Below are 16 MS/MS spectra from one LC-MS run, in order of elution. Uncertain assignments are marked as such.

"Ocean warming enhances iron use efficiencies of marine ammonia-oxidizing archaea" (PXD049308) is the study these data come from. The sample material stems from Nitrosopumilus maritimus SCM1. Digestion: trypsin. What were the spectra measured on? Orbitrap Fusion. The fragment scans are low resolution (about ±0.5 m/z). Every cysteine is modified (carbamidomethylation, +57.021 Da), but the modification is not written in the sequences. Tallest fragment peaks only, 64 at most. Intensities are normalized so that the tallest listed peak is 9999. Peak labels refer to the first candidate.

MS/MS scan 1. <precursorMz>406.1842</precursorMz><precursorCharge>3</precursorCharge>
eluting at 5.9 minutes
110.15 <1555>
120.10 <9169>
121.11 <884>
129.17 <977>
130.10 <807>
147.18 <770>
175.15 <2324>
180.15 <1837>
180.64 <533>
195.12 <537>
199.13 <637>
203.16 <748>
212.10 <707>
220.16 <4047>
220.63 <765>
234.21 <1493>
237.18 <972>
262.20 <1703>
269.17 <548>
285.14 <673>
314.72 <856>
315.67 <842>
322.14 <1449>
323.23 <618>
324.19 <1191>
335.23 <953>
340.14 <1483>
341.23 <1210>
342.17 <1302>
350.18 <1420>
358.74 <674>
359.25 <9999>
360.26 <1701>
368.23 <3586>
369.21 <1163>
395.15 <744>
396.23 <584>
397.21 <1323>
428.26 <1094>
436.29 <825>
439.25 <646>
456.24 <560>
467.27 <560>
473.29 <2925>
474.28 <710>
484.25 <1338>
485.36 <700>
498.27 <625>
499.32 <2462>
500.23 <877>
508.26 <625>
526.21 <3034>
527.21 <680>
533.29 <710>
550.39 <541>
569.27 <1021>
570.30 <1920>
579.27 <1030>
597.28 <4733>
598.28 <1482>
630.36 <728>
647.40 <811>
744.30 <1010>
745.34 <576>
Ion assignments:
175.15: y1 +R
262.20: y2 +S
359.25: y3 +P
180.15: y3^2
473.29: y4 +N
237.18: y4^2
439.25: y8^2
203.16: b2 +SD
340.14: b3 +H
397.21: b4 +G
199.13: b4^2
526.21: b5 +E
597.28: b6 +A
744.30: b7 +F
342.17: y3-NH3
456.24: y4-NH3
322.14: b3-H2O
579.27: b6-H2O
110.15: imm. H
120.10: imm. F
360.26: y3 13C
474.28: y4 13C
527.21: b5 13C
598.28: b6 13C
745.34: b7 13C
Best match: SDHGEAFNPSR (prob. 0.99)
Mods: none; Formula: C50H73N17O19; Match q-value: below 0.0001

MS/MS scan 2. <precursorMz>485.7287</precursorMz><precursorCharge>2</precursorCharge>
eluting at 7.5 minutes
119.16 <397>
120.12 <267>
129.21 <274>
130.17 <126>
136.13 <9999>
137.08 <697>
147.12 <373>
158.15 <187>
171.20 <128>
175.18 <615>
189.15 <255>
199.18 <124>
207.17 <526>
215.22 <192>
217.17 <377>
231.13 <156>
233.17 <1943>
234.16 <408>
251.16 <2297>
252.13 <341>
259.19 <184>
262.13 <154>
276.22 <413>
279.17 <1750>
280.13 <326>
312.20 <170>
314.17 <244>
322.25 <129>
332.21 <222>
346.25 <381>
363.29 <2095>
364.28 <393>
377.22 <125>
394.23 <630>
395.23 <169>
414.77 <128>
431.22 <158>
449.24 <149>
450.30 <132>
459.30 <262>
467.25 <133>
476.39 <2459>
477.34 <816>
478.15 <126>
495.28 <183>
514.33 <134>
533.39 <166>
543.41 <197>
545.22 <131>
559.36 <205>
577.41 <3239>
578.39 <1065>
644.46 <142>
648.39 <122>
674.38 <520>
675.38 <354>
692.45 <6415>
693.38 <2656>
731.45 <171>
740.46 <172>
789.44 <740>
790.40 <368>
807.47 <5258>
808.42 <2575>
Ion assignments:
175.18: y1 +R
276.22: y2 +T
363.29: y3 +S
476.39: y4 +L
577.41: y5 +T
692.45: y6 +D
807.47: y7 +D
279.17: b2 +YD
394.23: b3 +D
346.25: y3-NH3
459.30: y4-NH3
559.36: y5-H2O
674.38: y6-H2O
789.44: y7-H2O
251.16: a2
364.28: y3 13C
395.23: b3 13C
477.34: y4 13C
578.39: y5 13C
693.38: y6 13C
808.42: y7 13C
Best match: YDDTLSTR (prob. 0.99)
Mods: none; Formula: C40H63N11O17; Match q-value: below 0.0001

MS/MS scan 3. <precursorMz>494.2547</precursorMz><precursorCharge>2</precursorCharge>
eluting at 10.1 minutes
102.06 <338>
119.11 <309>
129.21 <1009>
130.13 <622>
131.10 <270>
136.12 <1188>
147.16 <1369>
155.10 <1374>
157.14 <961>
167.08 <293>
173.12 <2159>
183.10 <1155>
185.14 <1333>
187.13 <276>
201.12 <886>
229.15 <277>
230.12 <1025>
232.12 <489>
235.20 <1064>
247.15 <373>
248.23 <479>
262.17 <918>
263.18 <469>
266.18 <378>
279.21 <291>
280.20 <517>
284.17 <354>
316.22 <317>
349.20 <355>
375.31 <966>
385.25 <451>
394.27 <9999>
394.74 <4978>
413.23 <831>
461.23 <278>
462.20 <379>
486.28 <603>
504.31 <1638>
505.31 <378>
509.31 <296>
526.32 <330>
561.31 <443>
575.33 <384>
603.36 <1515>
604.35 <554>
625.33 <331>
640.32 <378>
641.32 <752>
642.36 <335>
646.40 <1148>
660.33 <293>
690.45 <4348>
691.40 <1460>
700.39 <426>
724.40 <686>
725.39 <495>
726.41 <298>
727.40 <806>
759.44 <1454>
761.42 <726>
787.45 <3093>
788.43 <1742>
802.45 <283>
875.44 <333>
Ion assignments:
147.16: y1 +K
262.17: y2 +D
375.31: y3 +L
504.31: y4 +E
603.36: y5 +V
690.45: y6 +S
787.45: y7 +P
394.27: y7^2
201.12: b2 +EA
385.25: b4 +PS
726.41: b7 +VEL
129.21: y1-H2O
486.28: y4-H2O
183.10: b2-H2O
280.20: b3-H2O
102.06: a1
173.12: a2
505.31: y4 13C
604.35: y5 13C
691.40: y6 13C
788.43: y7 13C
Best match: EAPSVELDK (prob. 0.99)
Mods: none; Formula: C42H70N10O17; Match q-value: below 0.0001

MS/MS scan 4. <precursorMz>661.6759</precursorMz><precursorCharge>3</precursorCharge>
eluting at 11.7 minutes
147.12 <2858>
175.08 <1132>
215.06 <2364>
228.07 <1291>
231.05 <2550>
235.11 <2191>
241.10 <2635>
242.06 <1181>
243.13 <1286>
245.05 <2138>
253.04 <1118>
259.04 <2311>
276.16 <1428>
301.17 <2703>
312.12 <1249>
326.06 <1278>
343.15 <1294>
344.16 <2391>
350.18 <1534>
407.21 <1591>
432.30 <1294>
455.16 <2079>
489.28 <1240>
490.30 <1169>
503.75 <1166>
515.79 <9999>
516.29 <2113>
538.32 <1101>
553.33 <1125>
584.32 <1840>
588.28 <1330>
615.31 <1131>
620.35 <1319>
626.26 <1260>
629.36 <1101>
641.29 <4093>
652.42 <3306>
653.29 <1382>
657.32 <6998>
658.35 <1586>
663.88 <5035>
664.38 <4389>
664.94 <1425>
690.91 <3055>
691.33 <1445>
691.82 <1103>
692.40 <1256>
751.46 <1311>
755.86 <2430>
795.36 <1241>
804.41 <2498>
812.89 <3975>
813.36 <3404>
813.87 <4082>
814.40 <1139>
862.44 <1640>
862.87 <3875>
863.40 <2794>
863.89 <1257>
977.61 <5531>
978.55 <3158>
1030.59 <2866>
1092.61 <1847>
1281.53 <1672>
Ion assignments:
175.08: y1 +R
553.33: y5
652.42: y6 +V
977.61: y9 +PEV
489.28: y9^2
1092.61: y10 +D
615.31: y11^2 +H
663.88: y12^2 +P
301.17: b3 +GEN
657.32: b6 +IKD
503.75: b9^2 +PHD
862.44: y8-H2O
629.36: a6
751.46: y7 or b14^2
653.29: y6 13C
658.35: b6 13C
978.55: y9 13C
Best match: GENIKDPHDPEVVAHVAR (prob. 0.99)
Mods: none; Formula: C85H135N27O28; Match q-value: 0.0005

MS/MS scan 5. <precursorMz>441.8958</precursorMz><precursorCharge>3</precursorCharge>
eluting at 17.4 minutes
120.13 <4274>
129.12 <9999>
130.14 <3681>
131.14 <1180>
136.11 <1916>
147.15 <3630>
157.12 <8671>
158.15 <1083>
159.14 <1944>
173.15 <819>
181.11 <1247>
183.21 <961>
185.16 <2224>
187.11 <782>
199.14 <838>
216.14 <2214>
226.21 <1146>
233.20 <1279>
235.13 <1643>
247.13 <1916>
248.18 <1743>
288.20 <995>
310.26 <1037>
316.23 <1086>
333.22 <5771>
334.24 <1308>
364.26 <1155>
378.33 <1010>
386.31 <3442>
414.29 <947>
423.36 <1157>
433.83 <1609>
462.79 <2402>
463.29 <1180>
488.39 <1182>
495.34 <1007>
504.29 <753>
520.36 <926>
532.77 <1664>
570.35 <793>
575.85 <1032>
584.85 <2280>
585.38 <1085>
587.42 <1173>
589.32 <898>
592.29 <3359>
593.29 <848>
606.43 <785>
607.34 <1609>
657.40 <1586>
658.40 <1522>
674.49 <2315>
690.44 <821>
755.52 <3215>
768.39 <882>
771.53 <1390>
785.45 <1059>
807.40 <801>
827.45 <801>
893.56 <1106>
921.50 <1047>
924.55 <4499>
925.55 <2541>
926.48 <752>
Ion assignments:
147.15: y1 +K
333.22: y2 +W
690.44: y5 +ELD
827.45: y6 +H
414.29: y6^2
924.55: y7 +P
462.79: y7^2
570.35: y9^2 +SQ
185.16: b2 +AI
589.32: b10^2
129.12: y1-H2O
316.23: y2-NH3
157.12: a2
606.43: a6
159.14: imm. W
925.55: y7 13C
Best match: AISQPHELDWK (prob. 0.99)
Mods: none; Formula: C60H90N16O18; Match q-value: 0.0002

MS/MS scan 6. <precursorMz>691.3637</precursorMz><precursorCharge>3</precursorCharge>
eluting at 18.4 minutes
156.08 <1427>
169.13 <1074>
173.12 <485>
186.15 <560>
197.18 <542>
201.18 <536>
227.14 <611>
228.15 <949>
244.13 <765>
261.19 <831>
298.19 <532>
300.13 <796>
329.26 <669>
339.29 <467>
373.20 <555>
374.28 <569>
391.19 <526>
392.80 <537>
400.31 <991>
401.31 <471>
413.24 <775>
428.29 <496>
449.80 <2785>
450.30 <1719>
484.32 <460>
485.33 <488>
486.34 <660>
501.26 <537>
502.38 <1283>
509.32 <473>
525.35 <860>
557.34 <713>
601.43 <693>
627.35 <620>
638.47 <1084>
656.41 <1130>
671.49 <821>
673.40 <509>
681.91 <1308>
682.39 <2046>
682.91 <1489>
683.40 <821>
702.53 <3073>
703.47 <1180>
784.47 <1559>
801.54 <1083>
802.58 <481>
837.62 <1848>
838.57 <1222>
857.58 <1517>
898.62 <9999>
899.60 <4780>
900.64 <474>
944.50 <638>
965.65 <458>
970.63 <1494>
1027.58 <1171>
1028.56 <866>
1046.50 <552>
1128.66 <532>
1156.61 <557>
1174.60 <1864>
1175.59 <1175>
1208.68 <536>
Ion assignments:
261.19: y2 +NK
374.28: y3 +I
502.38: y4 +Q
601.43: y5 +V
702.53: y6 +T
801.54: y7 +V
898.62: y8 +P
449.80: y8^2
1027.58: y9 +E
1128.66: y10 +T
228.15: b2 +VK
486.34: b4 +EE
656.41: b6 +GL
784.47: b7 +Q
392.80: b7^2
944.50: b8 +C
1174.60: b10 +TE
484.32: y4-H2O
485.33: y4-NH3
339.29: b3-H2O
525.35: b5-H2O
638.47: b6-H2O
1156.61: b10-H2O
627.35: b11-H2O^2
329.26: a3
703.47: y6 13C
802.58: y7 13C
899.60: y8 13C
1028.56: y9 13C
1175.59: b10 13C
Best match: VKEEGLQCTEPVTVQINK (prob. 0.99)
Mods: only the fixed ones; Formula: C88H150N24O31S; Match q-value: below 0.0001

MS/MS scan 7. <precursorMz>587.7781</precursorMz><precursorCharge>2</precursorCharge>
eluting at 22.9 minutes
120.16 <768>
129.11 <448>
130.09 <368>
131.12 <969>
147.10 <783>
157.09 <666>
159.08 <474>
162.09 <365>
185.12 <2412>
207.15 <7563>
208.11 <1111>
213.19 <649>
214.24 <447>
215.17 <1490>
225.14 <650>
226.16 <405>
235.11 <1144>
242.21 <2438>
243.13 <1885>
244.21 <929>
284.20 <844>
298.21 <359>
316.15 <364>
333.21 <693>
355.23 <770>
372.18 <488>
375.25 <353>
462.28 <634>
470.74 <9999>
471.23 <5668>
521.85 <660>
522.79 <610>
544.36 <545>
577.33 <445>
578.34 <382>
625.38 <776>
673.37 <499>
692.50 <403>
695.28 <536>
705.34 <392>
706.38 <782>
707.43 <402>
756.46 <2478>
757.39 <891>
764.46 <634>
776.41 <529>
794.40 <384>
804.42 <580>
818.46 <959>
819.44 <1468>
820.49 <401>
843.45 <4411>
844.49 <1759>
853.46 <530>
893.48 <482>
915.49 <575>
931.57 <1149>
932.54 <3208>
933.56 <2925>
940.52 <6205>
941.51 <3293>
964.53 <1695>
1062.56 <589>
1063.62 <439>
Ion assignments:
147.10: y1 +K
333.21: y3 +SV
462.28: y4 +E
625.38: y5 +Y
756.46: y6 +M
843.45: y7 +S
940.52: y8 +P
470.74: y8^2
544.36: y9^2 +F
235.11: b2 +SF
129.11: y1-H2O
316.15: y3-NH3
695.28: b6-H2O
207.15: a2
120.16: imm. F
757.39: y6 13C
844.49: y7 13C
941.51: y8 13C
Best match: SFPSMYESVK (prob. 0.99)
Mods: none; Formula: C53H79N11O17S; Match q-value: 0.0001

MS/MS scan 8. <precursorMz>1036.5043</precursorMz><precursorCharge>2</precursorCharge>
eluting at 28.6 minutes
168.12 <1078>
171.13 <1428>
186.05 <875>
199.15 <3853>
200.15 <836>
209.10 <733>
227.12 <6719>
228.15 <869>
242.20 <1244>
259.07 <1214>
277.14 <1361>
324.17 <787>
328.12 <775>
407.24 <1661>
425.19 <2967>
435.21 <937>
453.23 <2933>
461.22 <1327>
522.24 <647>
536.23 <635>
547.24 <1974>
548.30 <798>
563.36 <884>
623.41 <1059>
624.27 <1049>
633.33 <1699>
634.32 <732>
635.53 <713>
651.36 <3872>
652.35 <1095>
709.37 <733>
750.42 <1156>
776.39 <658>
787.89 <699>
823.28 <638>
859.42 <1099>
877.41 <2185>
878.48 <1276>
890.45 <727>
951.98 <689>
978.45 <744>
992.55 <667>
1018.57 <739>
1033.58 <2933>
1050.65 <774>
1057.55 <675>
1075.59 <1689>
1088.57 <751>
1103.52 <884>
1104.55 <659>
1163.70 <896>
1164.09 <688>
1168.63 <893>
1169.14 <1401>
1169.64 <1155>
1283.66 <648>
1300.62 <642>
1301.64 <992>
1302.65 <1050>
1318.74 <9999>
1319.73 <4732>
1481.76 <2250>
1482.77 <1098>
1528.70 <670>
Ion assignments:
407.24: y3 +FIK
522.24: y4 +D
651.36: y5 +E
750.42: y6 +V
978.45: y8 +DL
1481.76: y12
242.20: y2-H2O
633.33: y5-H2O
1088.57: y9-H2O
890.45: y15-H2O^2
563.36: a5
652.35: y5 13C
1482.77: y12 13C
Best match: (+42.01)-MTKTSDEMKDLVEDFIK (prob. 0.70); or MTK(+42.01)TSDEMKDLVEDFIK (prob. 0.15); or MTKTSDEMK(+42.01)DLVEDFIK (prob. 0.05)

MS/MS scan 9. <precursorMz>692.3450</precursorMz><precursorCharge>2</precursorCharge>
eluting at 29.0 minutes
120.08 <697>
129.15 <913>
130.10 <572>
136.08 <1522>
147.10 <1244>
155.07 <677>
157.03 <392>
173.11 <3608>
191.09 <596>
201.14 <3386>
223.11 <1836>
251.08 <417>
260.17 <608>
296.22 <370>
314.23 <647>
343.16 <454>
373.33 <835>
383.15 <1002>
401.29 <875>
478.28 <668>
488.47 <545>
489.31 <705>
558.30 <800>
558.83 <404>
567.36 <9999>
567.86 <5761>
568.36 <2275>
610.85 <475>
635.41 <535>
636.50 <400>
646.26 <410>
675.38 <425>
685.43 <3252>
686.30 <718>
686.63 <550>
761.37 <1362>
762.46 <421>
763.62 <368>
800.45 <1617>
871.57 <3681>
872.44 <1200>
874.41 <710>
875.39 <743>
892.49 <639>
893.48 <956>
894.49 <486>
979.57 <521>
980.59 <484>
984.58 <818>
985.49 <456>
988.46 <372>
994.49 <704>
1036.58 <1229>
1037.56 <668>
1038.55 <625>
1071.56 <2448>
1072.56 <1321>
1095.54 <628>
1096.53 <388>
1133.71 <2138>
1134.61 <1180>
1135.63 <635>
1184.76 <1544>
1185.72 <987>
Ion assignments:
147.10: y1 +K
260.17: y2 +L
373.33: y3 +I
488.47: y4 +D
635.41: y5 +F
892.49: y7 +EQ
979.57: y8 +S
1036.58: y9 +G
1133.71: y10 +P
567.36: y10^2
610.85: y11^2 +S
251.08: b2 +YS
129.15: y1-H2O
874.41: y7-H2O
558.30: y10-H2O^2
994.49: b9-NH3
223.11: a2
120.08: imm. F
1037.56: y9 13C
1134.61: y10 13C
Best match: YSPGSEQFDILK (prob. 0.99)
Mods: none; Formula: C63H94N14O21; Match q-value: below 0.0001

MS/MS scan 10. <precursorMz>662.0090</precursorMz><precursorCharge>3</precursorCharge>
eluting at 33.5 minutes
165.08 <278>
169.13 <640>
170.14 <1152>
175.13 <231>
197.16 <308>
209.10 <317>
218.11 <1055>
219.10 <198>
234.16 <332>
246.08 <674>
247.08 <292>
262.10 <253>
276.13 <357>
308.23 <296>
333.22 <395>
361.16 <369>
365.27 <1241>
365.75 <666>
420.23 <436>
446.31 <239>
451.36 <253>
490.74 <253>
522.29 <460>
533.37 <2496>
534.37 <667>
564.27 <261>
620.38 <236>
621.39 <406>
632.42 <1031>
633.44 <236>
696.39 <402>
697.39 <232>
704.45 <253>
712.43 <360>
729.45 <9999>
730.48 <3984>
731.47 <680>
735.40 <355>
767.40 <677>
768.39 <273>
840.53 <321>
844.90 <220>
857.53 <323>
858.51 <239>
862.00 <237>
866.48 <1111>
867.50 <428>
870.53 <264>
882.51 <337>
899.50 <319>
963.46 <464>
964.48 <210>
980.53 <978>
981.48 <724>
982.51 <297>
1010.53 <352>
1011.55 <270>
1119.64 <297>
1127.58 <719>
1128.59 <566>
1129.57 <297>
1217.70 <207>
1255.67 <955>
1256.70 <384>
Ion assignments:
175.13: y1 +R
446.31: y4 +LTG
533.37: y5 +S
632.42: y6 +V
729.45: y7 +P
365.27: y7^2
857.53: y8 +Q
1217.70: y11 +VNF
246.08: b2 +NM
361.16: b3 +D
696.39: b6 +VVH
767.40: b7 +A
866.48: b8 +V
980.53: b9 +N
490.74: b9^2
1127.58: b10 +F
1255.67: b11 +Q
712.43: y7-NH3
840.53: y8-NH3
963.46: b9-NH3
218.11: a2
534.37: y5 13C
633.44: y6 13C
697.39: b6 13C
730.48: y7 13C
768.39: b7 13C
867.50: b8 13C
964.48: b9-NH3 13C
981.48: b9 13C
1128.59: b10 13C
1256.70: b11 13C
Best match: NMDVVHAVNFQPVSLTGR (prob. 0.99)
Mods: none; Formula: C86H138N26O26S; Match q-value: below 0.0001

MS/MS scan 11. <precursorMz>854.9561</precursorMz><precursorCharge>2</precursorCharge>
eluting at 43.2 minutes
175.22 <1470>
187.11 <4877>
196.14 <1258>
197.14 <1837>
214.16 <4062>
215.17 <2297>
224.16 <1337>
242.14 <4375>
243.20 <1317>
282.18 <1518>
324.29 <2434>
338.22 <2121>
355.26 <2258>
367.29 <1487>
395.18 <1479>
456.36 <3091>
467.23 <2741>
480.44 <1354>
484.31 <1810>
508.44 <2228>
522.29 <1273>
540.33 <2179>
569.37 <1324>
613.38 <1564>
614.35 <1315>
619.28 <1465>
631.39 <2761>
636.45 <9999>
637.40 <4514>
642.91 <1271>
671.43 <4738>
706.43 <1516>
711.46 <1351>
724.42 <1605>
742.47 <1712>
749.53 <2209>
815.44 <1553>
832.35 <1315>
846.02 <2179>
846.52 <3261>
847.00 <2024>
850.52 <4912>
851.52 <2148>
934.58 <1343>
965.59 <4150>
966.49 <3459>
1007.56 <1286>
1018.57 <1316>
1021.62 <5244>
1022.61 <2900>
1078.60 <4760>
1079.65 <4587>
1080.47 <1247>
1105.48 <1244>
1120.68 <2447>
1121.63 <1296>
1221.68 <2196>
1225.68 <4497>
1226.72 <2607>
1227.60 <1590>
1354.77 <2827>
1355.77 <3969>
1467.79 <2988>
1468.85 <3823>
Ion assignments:
934.58: y8
1021.62: y9 +S
1120.68: y10 +V
1221.68: y11 +T
242.14: y2-H2O
355.26: y3-H2O
197.14: b2-H2O
187.11: a2
846.02: parent-H2O^2
1022.61: y9 13C
1121.63: y10 13C
Best match: TLTDGTVSFDEGLLIK (prob. 0.90)
Mods: none; Formula: C76H125N17O27; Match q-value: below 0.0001

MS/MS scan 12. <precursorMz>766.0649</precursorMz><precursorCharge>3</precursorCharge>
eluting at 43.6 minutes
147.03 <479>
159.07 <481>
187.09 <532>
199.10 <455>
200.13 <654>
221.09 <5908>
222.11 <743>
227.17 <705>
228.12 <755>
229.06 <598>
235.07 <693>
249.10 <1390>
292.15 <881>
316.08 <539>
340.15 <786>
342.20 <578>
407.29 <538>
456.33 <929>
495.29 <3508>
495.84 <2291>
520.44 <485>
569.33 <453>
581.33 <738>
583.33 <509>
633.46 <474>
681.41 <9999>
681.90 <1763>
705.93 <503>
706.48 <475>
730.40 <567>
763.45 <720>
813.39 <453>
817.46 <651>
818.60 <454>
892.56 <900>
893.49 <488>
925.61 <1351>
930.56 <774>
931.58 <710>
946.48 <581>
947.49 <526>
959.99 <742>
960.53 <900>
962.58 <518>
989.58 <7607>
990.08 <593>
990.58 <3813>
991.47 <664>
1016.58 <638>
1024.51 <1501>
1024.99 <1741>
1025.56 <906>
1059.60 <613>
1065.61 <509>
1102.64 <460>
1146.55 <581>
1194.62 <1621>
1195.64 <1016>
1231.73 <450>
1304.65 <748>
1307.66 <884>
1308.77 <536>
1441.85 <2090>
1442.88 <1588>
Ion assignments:
147.03: y1 +K
407.29: y3 +FL
520.44: y4 +L
763.45: y6 +EN
892.56: y7 +E
989.58: y8 +P
495.29: y8^2
1102.64: y9 +I
1231.73: y10 +E
1441.85: y12 +PL
959.99: y16^2
1024.99: y17^2 +E
249.10: b2 +TF
1065.61: b9
1194.62: b10 +E
1307.66: b11 +I
221.09: a2
893.49: y7 13C
1195.64: b10 13C
1308.77: b11 13C
1442.88: y12 13C
Best match: TFEGEYKPLEIPEENLFLK (prob. 0.99)
Mods: none; Formula: C108H162N22O33; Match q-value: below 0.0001

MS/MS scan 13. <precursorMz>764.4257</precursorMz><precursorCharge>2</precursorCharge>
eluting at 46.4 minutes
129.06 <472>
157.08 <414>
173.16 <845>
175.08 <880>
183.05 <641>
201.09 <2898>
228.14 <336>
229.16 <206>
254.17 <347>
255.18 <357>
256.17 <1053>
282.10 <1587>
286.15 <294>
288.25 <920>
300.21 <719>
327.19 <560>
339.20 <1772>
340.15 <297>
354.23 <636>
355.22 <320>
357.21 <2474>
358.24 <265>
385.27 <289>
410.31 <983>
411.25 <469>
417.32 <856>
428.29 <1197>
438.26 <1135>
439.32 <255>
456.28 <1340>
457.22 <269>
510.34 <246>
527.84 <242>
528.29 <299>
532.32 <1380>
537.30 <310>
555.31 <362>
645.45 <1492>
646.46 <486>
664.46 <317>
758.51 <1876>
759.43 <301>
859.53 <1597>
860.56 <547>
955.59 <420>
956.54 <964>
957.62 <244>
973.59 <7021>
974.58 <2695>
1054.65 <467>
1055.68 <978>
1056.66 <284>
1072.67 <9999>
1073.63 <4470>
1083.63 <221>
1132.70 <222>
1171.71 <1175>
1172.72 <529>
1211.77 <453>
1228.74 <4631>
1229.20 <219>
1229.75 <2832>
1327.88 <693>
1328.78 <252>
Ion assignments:
175.08: y1 +R
288.25: y2 +I
417.32: y3 +E
532.32: y4 +D
645.45: y5 +I
758.51: y6 +L
859.53: y7 +T
973.59: y8 +N
1072.67: y9 +V
1171.71: y10 +V
1228.74: y11 +G
1327.88: y12 +V
664.46: y12^2
201.09: b2 +EA
300.21: b3 +V
357.21: b4 +G
456.28: b5 +V
555.31: b6 +V
157.08: y1-H2O
955.59: y8-H2O
956.54: y8-NH3
1054.65: y9-H2O
1055.68: y9-NH3
527.84: y9-H2O^2
1211.77: y11-NH3
183.05: b2-H2O
282.10: b3-H2O
339.20: b4-H2O
438.26: b5-H2O
537.30: b6-H2O
173.16: a2
428.29: a5
1083.63: a11
358.24: b4 13C
439.32: b5-H2O 13C
457.22: b5 13C
646.46: y5 13C
759.43: y6 13C
860.56: y7 13C
957.62: y8-NH3 13C
974.58: y8 13C
1056.66: y9-NH3 13C
1073.63: y9 13C
1172.72: y10 13C
1328.78: y12 13C
Best match: EAVGVVNTLIDEIR (prob. 0.99)
Mods: none; Formula: C66H114N18O23; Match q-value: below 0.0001

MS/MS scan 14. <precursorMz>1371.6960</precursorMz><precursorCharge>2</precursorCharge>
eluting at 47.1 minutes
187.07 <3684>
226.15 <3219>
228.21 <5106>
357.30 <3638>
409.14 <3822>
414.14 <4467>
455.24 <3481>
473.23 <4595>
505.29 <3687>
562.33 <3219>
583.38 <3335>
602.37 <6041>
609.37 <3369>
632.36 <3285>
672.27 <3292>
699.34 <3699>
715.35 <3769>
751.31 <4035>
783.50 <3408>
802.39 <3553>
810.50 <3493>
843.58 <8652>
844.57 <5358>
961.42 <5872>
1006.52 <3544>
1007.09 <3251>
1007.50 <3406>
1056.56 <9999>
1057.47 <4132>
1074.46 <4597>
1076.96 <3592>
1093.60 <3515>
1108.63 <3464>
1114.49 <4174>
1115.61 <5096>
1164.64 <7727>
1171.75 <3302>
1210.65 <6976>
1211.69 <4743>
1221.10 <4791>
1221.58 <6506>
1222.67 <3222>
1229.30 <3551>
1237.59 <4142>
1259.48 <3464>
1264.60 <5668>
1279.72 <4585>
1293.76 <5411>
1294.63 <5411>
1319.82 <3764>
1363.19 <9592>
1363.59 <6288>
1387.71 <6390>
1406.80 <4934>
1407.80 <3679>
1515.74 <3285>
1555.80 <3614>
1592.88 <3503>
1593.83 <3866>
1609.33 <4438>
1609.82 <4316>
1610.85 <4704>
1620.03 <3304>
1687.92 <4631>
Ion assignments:
473.23: y4
602.37: y5 +E
715.35: y6 +L
1056.56: y9 +PED
1387.71: y12 +AEM
1515.74: y13 +K
1171.75: y20^2
1264.60: y22^2 +GE
1114.49: b10
1555.80: b14
228.21: y2-H2O
455.24: y4-H2O
609.37: b6-H2O
187.07: a2
1057.47: y9 13C
Best match: TIGEILEENDLKAEMPEDLENIVK (prob. 0.90)
Mods: none; Formula: C118H196N28O44S; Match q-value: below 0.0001

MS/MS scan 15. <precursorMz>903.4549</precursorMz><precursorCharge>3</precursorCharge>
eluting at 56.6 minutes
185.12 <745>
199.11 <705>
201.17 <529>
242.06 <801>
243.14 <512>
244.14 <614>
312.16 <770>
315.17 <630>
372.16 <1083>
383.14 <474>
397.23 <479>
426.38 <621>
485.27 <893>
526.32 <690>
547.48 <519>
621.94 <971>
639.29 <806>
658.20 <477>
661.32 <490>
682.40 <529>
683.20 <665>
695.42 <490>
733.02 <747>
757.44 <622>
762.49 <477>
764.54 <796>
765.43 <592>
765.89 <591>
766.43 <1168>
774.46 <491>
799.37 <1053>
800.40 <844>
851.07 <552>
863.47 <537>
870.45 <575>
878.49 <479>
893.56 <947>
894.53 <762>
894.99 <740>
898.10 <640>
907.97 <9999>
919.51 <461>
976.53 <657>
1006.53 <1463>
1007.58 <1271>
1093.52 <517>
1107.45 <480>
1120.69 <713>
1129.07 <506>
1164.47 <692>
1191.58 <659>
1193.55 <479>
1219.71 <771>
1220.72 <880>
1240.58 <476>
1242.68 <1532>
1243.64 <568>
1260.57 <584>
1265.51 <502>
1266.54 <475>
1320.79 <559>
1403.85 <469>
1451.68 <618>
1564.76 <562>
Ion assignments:
764.54: y7
863.47: y8 +V
976.53: y9 +I
907.97: y17^2
658.20: b6
397.23: b4-H2O
799.37: y15-H2O^2 or y15-NH3^2
Best match: LIGMDQHVLSGM(+15.99)YGITIVDPANGYK (prob. 0.60); or LSNLYGFSFM(+15.99)EPSVLESLSTLETK (prob. 0.05)

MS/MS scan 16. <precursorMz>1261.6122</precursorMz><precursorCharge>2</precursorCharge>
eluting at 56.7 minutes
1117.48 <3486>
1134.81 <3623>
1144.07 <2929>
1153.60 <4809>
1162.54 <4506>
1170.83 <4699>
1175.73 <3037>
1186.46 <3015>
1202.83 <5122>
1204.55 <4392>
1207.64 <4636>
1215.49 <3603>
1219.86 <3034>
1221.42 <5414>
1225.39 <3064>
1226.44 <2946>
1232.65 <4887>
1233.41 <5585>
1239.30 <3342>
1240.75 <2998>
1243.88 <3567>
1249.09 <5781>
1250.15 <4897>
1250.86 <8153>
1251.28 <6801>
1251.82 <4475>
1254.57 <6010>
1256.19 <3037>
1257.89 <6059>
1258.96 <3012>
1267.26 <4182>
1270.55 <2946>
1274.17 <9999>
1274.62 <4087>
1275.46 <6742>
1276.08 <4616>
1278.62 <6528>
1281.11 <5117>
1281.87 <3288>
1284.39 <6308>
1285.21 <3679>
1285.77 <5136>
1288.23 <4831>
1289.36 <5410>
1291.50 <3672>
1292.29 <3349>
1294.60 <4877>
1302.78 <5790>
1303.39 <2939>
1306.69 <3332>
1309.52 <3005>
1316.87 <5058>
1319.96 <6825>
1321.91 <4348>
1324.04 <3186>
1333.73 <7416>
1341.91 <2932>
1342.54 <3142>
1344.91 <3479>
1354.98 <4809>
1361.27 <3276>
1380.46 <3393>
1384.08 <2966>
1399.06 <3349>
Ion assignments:
1117.48: y10
1232.65: y11 +D
Best match: DTAFLLNMITGLDPNDNTTVDNK (prob. 0.60)